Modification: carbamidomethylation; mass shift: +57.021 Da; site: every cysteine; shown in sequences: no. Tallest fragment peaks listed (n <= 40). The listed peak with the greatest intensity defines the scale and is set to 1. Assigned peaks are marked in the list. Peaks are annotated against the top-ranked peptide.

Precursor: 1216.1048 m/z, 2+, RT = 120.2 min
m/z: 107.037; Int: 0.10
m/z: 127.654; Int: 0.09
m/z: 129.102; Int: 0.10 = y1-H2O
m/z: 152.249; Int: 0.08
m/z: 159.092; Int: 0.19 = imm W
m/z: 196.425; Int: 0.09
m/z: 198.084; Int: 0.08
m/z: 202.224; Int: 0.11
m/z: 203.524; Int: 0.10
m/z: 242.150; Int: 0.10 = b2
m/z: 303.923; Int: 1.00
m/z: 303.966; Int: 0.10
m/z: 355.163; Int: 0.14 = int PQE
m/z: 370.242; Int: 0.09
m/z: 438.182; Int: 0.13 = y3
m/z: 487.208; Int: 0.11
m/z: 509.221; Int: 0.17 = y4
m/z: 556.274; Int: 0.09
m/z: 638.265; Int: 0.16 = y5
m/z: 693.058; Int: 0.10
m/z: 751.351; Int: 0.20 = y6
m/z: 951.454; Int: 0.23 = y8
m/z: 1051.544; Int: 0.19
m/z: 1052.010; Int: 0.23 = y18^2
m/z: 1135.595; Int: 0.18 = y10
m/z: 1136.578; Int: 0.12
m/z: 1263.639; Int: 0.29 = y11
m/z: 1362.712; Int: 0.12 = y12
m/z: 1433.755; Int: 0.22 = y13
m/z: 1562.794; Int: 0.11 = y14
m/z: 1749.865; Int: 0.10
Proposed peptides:
1. IQSPQEWEAVQALTVLEACMK [confident]
Precursor error: +1.1 ppm; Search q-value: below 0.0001; Organism: Mus musculus; Order taken from the database: I1-Q2, P4-W7, A12-L13, T14-V15, C19-K21

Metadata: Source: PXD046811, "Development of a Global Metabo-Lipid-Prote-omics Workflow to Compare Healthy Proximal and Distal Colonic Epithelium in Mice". The material is from Mus musculus. Recorded for this sample: genotype: wild type; health: healthy. Digestion: trypsin. MS instrument: Q Exactive HF-X | fragmentation: HCD.